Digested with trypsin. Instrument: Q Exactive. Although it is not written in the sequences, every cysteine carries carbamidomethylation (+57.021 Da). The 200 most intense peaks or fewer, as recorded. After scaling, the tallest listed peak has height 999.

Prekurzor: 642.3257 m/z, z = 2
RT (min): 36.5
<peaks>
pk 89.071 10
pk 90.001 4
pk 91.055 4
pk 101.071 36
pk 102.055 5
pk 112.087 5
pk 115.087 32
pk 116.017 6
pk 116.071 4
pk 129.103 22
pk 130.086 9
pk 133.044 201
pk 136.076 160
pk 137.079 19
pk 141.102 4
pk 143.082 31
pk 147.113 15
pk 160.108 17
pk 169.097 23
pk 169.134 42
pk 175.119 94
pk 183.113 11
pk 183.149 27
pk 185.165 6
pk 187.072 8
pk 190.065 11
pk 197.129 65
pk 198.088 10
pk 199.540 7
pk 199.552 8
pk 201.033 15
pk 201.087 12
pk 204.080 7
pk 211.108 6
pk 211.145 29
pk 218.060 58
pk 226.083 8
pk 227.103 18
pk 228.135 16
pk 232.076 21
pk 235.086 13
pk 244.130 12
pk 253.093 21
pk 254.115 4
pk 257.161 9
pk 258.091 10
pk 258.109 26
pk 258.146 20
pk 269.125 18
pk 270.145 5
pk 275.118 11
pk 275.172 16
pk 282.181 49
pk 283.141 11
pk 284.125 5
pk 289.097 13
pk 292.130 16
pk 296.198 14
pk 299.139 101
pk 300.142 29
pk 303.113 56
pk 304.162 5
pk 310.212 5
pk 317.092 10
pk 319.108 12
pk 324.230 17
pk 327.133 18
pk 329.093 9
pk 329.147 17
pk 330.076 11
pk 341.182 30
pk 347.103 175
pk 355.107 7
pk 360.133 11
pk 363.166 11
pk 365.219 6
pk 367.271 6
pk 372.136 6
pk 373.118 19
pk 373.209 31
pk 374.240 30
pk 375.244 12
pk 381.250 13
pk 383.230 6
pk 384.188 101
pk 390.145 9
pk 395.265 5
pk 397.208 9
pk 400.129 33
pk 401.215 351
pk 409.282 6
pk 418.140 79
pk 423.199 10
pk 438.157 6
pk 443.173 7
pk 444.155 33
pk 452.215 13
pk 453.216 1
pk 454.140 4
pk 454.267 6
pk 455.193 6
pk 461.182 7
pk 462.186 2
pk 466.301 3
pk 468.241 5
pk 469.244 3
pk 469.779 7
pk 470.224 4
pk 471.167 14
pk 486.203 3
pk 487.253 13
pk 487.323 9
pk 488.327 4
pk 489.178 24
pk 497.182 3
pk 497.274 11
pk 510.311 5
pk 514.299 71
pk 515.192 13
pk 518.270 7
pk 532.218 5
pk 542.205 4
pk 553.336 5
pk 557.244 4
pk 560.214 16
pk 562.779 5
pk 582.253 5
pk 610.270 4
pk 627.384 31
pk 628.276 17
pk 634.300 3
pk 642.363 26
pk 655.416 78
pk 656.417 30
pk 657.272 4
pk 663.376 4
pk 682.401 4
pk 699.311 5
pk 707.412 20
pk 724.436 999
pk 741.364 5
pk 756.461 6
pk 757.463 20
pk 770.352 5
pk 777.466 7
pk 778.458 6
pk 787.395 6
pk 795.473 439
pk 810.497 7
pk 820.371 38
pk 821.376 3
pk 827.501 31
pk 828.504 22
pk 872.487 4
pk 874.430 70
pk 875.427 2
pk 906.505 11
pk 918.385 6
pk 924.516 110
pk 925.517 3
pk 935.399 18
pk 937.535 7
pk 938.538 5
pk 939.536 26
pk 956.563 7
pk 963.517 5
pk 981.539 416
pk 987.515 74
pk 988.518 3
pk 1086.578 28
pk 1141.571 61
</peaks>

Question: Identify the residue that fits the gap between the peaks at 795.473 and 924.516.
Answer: A residue mass of 129.043, that of glutamate (E), matches the observed gap of 129.043.

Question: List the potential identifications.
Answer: AACGEAPIIPER
Match confidence: 99%
Other candidates: n/a

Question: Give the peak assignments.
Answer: imm. E at 102.055, imm. R-NH3 at 112.087, a2 at 115.087, imm. C(cam) at 133.044, int AP-CO at 141.102, b2 at 143.082, int AP at 169.097, y1 at 175.119, int PI-CO at 183.149, int GE at 187.072, int CG-CO at 190.065, int EA at 201.087, int AC-CO at 204.080, int PI at 211.145, int CG at 218.060, int PE at 227.103, int AC at 232.076, int GEA at 258.109, a3 at 275.118, int API at 282.181, int ACG at 289.097, b3 at 303.113, y2 at 304.162, int PII at 324.230, int CGE-H2O at 329.093, int CGE at 347.103, b4 at 360.133, y3-NH3 at 384.188, int APII at 395.265, y3 at 401.215, int ACGE at 418.140, a5 at 461.182, a5 iso1 at 462.186, b5-H2O at 471.167, b5 at 489.178, y4-NH3 at 497.274, y4 at 514.299, a6 at 532.218, b6-H2O at 542.205, b6 at 560.214, y10-NH3^2+ at 562.779, y5 at 627.384, b7 at 657.272, y6-NH3 at 707.412, y6 at 724.436, b8 at 770.352, y7-H2O at 777.466, y7 at 795.473, y8-H2O at 906.505, y8 at 924.516, y8 iso1 at 925.517, y9 at 981.539, y10 at 1141.571
Further peaks fit a co-eluting peptide: VPVISSNVNPEK [z=2] - y1 at 147.113, b2 at 197.129, b3 at 296.198, y3 at 373.209, b4 at 409.282, y4 at 487.253, y7 at 787.395, y8 at 874.430, y9 at 987.515, y10 at 1086.578